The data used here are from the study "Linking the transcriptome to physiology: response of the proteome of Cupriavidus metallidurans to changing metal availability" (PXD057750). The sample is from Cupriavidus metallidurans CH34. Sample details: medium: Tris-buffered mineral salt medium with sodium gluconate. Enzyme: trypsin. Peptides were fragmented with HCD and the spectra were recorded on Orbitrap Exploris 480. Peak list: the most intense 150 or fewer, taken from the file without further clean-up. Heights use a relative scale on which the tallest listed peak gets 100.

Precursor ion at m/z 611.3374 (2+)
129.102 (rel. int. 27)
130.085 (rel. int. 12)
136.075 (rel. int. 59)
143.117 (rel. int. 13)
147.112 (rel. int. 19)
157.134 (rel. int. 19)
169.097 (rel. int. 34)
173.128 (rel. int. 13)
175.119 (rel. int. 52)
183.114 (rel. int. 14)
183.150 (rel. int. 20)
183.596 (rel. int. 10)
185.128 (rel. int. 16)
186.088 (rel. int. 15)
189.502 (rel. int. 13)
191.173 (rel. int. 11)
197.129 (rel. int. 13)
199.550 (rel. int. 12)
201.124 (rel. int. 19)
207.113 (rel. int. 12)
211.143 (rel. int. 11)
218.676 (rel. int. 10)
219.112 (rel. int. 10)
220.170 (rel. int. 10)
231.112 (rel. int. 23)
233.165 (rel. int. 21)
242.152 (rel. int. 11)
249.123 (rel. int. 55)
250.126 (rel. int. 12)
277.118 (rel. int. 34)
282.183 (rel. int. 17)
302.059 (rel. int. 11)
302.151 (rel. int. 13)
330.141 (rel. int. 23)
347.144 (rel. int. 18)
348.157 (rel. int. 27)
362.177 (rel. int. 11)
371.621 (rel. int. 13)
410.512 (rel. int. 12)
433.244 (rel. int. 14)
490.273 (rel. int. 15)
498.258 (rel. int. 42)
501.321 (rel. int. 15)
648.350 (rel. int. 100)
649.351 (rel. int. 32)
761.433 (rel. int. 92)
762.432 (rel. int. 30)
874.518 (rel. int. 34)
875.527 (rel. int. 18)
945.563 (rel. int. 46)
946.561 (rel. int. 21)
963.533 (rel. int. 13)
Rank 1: EFALLSALMAR
P(correct): 99%
Next best: none
PTMs: none | Elemental formula: C55H92N14O15S | Calculated monoisotopic mass: 1220.6587 Da | Explained intensity: 55% | Cleavages seen: 5 of 10 | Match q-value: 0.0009 | Protein: Two component transcriptional regulator, winged helix family (Rmet_5798, Q1LB19) | Residues: 161-171
Labelled peaks: 648.350 y6 | 761.433 y7 | 249.123 a2 | 175.119 y1 | 945.563 y9 | 277.118 b2 | 874.518 y8 | 649.351 y6 M+1 | 762.432 y7 M+1 | 348.157 b3 | 330.141 b3-H2O | 946.561 y9 M+1 | 201.124 internal LS | 157.134 internal AL-CO | 875.527 y8 M+1 | 185.128 internal AL | 183.114 internal LS-H2O | 173.128 internal LS-CO | 250.126 a2 M+1 | 219.112 internal FA